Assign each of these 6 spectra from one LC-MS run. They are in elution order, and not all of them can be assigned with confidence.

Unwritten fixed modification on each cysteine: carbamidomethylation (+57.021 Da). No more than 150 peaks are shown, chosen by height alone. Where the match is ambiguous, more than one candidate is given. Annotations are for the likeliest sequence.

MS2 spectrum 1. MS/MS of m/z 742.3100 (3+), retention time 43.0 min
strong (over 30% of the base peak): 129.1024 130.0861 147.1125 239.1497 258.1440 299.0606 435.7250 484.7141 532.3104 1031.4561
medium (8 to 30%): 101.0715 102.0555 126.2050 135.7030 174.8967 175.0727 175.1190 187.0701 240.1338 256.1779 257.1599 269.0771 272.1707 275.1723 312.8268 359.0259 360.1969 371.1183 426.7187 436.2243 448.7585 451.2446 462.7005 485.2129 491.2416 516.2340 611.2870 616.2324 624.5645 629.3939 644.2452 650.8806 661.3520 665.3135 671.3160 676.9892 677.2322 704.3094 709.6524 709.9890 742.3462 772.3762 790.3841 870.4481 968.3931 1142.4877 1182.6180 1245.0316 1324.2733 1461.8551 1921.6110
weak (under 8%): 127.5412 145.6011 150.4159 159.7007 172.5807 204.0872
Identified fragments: 101.0715 is imm(Q); 102.0555 is imm(E); 129.1024 is y1-H2O; 130.0861 is y1-NH3; 147.1125 is y1; 239.1497 is b2-NH3; 256.1779 is b2; 257.1599 is y2-H2O; 258.1440 is y2-NH3; 275.1723 is y2; 435.7250 is b8-H3PO4(2+); 436.2243 is b8-H3PO4(2+) iso1; 484.7141 is b8(2+); 485.2129 is b8(2+) iso1; 516.2340 is y10-H3PO4(2+); 532.3104 is y5; 661.3520 is y6; 665.3135 is b5; 709.6524 is precursor-H3PO4(3+); 709.9890 is precursor-H3PO4(3+) iso1; 772.3762 is y7-H2O; 790.3841 is y7; 870.4481 is b8-H3PO4; 1031.4561 is y10-H3PO4
Sequence: VRKNS[Phospho]STDQGS[Phospho]DEEGSLQK
Match confidence: 0.65
Also possible: VRKNSS[Phospho]TDQGS[Phospho]DEEGSLQK (confidence 0.20); VRKNSST[Phospho]DQGS[Phospho]DEEGSLQK (confidence 0.15)
The fragments leave the site open.
Source protein: General transcription factor 3C polypeptide 1 (GTF3C1, Q12789) | Position in protein: 1058-1076 | Taxon: Homo sapiens | Neutral mass: 2223.908 Da

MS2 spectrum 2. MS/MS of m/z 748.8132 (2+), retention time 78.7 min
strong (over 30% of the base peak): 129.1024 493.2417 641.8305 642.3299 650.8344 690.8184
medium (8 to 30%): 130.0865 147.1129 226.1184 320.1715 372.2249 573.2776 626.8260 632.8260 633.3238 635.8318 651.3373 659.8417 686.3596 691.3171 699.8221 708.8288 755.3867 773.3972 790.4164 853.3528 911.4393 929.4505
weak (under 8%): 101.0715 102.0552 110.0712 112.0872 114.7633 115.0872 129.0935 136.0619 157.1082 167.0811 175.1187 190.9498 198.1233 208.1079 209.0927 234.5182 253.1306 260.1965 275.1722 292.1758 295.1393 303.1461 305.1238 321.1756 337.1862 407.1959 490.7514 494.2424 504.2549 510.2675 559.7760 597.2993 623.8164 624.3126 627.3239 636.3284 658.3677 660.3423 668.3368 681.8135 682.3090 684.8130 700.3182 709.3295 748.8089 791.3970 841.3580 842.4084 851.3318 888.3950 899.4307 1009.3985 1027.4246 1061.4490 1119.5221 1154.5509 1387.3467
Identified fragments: 101.0715 is imm(Q); 112.0872 is imm(R-NH3); 129.1024 is y1-H2O; 130.0865 is y1-NH3; 147.1129 is y1; 275.1722 is y2; 292.1758 is a2; 303.1461 is b2-NH3; 320.1715 is b2; 321.1756 is b2 iso1; 372.2249 is y3; 504.2549 is b4; 573.2776 is b5-H3PO4; 686.3596 is b6-H3PO4; 699.8221 is precursor-H3PO4(2+); 700.3182 is precursor-H3PO4(2+) iso1; 748.8089 is precursor(2+); 773.3972 is b7-H3PO4; 853.3528 is b7-H2O; 1027.4246 is b9-H3PO4
Sequence: RYPSS[Phospho]ISSS[Phospho]PQK
Match confidence: 0.60
Also possible: RYPSS[Phospho]ISS[Phospho]SPQK (confidence 0.15); RYPSSISS[Phospho]S[Phospho]PQK (confidence 0.15); something unlisted (confidence 0.10)
The fragments leave the site open.
Source protein: Ubiquitin-associated protein 2-like (UBAP2L, Q14157) | Position in protein: 601-612 | Taxon: Homo sapiens | Neutral mass: 1495.612 Da

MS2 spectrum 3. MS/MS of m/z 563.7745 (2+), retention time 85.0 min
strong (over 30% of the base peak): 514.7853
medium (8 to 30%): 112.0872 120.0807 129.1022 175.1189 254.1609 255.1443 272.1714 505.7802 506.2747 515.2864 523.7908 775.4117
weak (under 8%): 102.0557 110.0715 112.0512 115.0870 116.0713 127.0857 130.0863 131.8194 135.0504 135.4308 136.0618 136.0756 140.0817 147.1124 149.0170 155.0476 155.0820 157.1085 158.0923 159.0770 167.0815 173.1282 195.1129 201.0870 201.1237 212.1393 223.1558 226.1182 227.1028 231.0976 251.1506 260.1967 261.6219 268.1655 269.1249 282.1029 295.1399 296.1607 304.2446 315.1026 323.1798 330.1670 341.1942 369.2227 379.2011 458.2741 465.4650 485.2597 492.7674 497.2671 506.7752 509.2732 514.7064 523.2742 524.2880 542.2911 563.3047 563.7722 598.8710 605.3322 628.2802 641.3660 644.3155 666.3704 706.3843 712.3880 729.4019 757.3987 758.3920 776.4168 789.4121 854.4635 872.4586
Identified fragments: 112.0872 is imm(R-NH3); 136.0756 is imm(Y); 157.1085 is y1-H2O; 158.0923 is y1-NH3; 175.1189 is y1; 254.1609 is b2; 255.1443 is y2-NH3; 268.1655 is GIP internal; 272.1714 is y2; 323.1798 is b3-H3PO4; 379.2011 is b7-H3PO4(2+); 514.7853 is precursor-H3PO4(2+); 515.2864 is precursor-H3PO4(2+) iso1; 563.7722 is precursor(2+); 644.3155 is b6-H3PO4; 706.3843 is y6; 757.3987 is b7-H3PO4; 775.4117 is y7-H3PO4; 776.4168 is y7-H3PO4 iso1; 872.4586 is y8-H3PO4
Sequence: RPS[Phospho]TYGIPR
Match confidence: 0.95
Mods: phosphorylation on S3 | Source protein: General transcription factor II-I (GTF2I, P78347) | Position in protein: 410-418 | Taxon: Homo sapiens | Neutral mass: 1125.534 Da

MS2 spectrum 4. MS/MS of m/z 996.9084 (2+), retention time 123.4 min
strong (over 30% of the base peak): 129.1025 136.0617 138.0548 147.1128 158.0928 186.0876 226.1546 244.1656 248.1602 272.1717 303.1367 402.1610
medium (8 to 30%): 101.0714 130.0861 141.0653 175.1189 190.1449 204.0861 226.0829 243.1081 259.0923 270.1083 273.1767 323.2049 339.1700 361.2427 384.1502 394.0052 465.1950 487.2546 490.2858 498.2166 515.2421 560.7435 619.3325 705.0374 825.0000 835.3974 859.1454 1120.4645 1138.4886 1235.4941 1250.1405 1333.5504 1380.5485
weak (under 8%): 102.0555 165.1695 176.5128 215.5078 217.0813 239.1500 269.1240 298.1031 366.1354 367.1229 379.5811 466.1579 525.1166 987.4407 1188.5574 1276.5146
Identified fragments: 101.0714 is imm(Q); 102.0555 is imm(E); 129.1025 is y1-H2O; 130.0861 is y1-NH3; 147.1128 is y1; 158.0928 is a2; 186.0876 is b2; 248.1602 is y2; 269.1240 is b3-H2O; 270.1083 is b3-NH3; 361.2427 is y3; 384.1502 is b4-H2O; 402.1610 is b4; 490.2858 is y4; 498.2166 is b5-NH3; 515.2421 is b5; 619.3325 is y5; 835.3974 is y7; 1138.4886 is y10-H3PO4; 1276.5146 is b12-H3PO4
Sequence: NATDLQNS[Phospho]SM[Oxidation]SEEELTK
Match confidence: 0.55
Also possible: NATDLQNSS[Phospho]M[Oxidation]SEEELTK (confidence 0.40)
The fragments leave the site open.
Source protein: Peroxisomal biogenesis factor 19 (PEX19, P40855) | Position in protein: 139-155 | Taxon: Homo sapiens | Neutral mass: 1991.802 Da

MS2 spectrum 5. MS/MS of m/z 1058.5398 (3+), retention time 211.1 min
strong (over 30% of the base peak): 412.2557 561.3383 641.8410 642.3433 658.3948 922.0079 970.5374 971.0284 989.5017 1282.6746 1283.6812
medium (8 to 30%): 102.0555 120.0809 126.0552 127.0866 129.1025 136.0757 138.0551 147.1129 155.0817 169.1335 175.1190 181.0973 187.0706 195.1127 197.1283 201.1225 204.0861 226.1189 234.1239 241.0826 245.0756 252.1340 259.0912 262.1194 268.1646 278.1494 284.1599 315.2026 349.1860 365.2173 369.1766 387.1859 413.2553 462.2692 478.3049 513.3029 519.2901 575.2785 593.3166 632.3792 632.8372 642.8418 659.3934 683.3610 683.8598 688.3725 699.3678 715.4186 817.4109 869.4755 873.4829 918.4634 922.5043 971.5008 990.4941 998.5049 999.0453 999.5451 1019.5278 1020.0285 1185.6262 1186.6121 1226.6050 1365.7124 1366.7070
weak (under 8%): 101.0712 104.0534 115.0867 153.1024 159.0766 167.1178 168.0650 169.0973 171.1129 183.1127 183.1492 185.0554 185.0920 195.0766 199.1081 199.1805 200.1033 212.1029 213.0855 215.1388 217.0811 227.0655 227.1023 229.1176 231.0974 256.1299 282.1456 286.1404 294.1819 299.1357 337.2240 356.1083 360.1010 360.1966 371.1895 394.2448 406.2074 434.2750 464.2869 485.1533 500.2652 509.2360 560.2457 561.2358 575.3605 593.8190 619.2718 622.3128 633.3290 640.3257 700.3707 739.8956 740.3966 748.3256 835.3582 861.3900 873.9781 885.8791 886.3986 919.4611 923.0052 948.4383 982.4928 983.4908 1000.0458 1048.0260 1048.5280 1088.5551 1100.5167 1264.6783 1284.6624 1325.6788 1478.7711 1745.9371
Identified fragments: 101.0712 is imm(Q); 102.0555 is imm(E); 120.0809 is imm(F); 127.0866 is GP-CO internal; 155.0817 is GP internal; 159.0766 is GT internal; 167.1178 is PP-CO internal; 169.1335 is PV-CO internal; 171.1129 is LG internal; 175.1190 is y1; 183.1127 is SL-H2O internal; 195.1127 is PP internal; 197.1283 is PV internal; 201.1225 is SL internal; 213.0855 is TE-H2O internal; 231.0974 is TE internal; 234.1239 is a2; 252.1340 is GPP internal; 262.1194 is b2; 268.1646 is LGP internal; 294.1819 is PPV internal; 349.1860 is GPPP internal; 360.1966 is y3; 365.2173 is LGPP internal; 462.2692 is PPPGL internal; 478.3049 is PPGLL internal; 560.2457 is b6-H2O; 561.2358 is b6-NH3; 575.2785 is y5; 593.3166 is y11(2+); 593.8190 is y11(2+) iso1; 632.8372 is y12-H2O(2+); 633.3290 is y12-NH3(2+); 641.8410 is y12(2+); 642.3433 is y12(2+) iso1; 642.8418 is y12(2+) iso2; 683.3610 is y13-H3PO4(2+); 683.8598 is y13-H3PO4(2+) iso1; 688.3725 is y6; 739.8956 is y14-H3PO4(2+); 740.3966 is y14-H3PO4(2+) iso1; 748.3256 is b8-H2O; 817.4109 is y7; 835.3582 is b9-H2O; 873.4829 is y17-H3PO4(2+); 873.9781 is y17-H3PO4(2+) iso1; 918.4634 is y8; 919.4611 is y8 iso1; 922.0079 is y18-H3PO4(2+); 922.5043 is y18-H3PO4(2+) iso1; 923.0052 is y18-H3PO4(2+) iso2; 948.4383 is b10-H2O; 970.5374 is y19-H3PO4(2+); 971.5008 is y9-H2O; 989.5017 is y9; 999.0453 is y20-H3PO4(2+); 999.5451 is y20-H3PO4(2+) iso1; 1000.0458 is y20-H3PO4(2+) iso2; 1019.5278 is y19(2+); 1020.0285 is y19(2+) iso1; 1048.0260 is y20(2+); 1048.5280 is y20(2+) iso1; 1088.5551 is y10; 1185.6262 is y11; 1264.6783 is y12-H2O; 1282.6746 is y12; 1283.6812 is y12 iso1; 1325.6788 is y26-NH3(2+); 1365.7124 is y13-H3PO4; 1366.7070 is y13-H3PO4 iso1; 1478.7711 is y14-H3PO4; 1745.9371 is y17-H3PO4
Sequence: NFSGTASTSLLGPPPGLLT[Phospho]PPVATELSQNAR
Match confidence: 0.99
Mods: phosphorylation on T19 | Source protein: Cell cycle and apoptosis regulator protein 2 (CCAR2, Q8N163) | Position in protein: 17-47 | Taxon: Homo sapiens | Neutral mass: 3172.598 Da

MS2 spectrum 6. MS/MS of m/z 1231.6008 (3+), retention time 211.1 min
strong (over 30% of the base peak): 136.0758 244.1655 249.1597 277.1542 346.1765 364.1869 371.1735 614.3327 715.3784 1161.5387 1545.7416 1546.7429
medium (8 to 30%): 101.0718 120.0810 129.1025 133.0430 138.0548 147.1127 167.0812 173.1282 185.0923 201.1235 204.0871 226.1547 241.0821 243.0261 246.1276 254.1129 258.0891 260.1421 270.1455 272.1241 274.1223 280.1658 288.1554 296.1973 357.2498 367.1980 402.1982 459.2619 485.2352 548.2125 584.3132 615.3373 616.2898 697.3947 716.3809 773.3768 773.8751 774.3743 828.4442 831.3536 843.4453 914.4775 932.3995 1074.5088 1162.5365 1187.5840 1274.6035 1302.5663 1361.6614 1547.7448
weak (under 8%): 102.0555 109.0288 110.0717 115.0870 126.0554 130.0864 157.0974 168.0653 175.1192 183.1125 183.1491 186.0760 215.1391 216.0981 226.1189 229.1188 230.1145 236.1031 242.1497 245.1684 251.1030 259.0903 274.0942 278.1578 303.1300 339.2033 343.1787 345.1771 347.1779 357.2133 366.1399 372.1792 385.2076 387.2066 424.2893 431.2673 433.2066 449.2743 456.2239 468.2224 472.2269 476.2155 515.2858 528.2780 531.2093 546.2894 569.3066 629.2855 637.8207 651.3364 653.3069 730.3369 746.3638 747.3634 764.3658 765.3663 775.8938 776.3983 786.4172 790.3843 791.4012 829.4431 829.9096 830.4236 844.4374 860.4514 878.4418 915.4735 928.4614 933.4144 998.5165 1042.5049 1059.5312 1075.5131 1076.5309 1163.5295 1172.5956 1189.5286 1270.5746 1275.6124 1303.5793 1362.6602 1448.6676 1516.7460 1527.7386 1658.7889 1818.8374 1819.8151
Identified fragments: 101.0718 is imm(Q); 129.1025 is y1-H2O; 130.0864 is y1-NH3; 133.0430 is imm(C(cam)); 136.0758 is imm(Y); 147.1127 is y1; 157.0974 is PS-CO internal; 167.0812 is PS-H2O internal; 173.1282 is SI-CO internal; 183.1125 is SI-H2O internal; 185.0923 is PS internal; 201.1235 is SI internal; 216.0981 is SQ internal; 226.1547 is y2-H2O; 230.1145 is QT internal; 244.1655 is y2; 245.1684 is y2 iso1; 246.1276 is LC-CO internal; 249.1597 is a2; 251.1030 is YS internal; 254.1129 is PSS-H2O internal; 258.0891 is PC internal; 259.0903 is PC internal iso1; 260.1421 is MK internal; 270.1455 is SIS-H2O internal; 272.1241 is PSS internal; 274.1223 is LC internal; 277.1542 is b2; 278.1578 is b2 iso1; 288.1554 is SIS internal; 303.1300 is SSQ internal; 346.1765 is b3-H2O; 347.1779 is b3-H2O iso1; 357.2498 is y3; 364.1869 is b3; 371.1735 is CLP internal; 372.1792 is CLP internal iso1; 385.2076 is LPSS internal; 387.2066 is LLC internal; 402.1982 is SSQV internal; 459.2619 is b4-H2O; 546.2894 is b5-H2O; 614.3327 is y5; 615.3373 is y5 iso1; 637.8207 is y11(2+); 651.3364 is b6; 715.3784 is y6; 716.3809 is y6 iso1; 764.3658 is y14-H2O(2+); 773.3768 is y14(2+); 773.8751 is y14(2+) iso1; 774.3743 is y14(2+) iso2; 775.8938 is b15-H3PO4(2+); 776.3983 is b15-H3PO4(2+) iso1; 829.9096 is y15(2+); 843.4453 is y7; 860.4514 is b8-H2O; 914.4775 is y8; 915.4735 is y8 iso1; 1074.5088 is y9; 1075.5131 is y9 iso1; 1161.5387 is y10; 1162.5365 is y10 iso1; 1187.5840 is y21-NH3(2+); 1361.6614 is y12; 1362.6602 is y12 iso1; 1527.7386 is y14-H2O; 1545.7416 is y14; 1546.7429 is y14 iso1; 1547.7448 is y14 iso2; 1818.8374 is y16
Sequence: LYSISSQVS[Phospho]SAVMKSLLCLPSSISCAQTPCIPK
Match confidence: 0.30
Also possible: LYSISSQVSSAVMKS[Phospho]LLCLPSSISCAQTPCIPK (confidence 0.30); LYSISSQVSS[Phospho]AVMKSLLCLPSSISCAQTPCIPK (confidence 0.20); LYSISS[Phospho]QVSSAVMKSLLCLPSSISCAQTPCIPK (confidence 0.15)
The fragments leave the site open.
Source protein: Pro-interleukin-16 (IL16, Q14005) | Position in protein: 987-1019 | Taxon: Homo sapiens | Neutral mass: 3691.781 Da

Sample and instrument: Species sampled: Homo sapiens. Sample conditions: health: multiple myeloma; strain: AMO-1; extract: phosphopeptide enrichment (Fe3+-IMAC). Enzyme used for proteolysis: trypsin. These are HCD spectra acquired on Q Exactive Plus.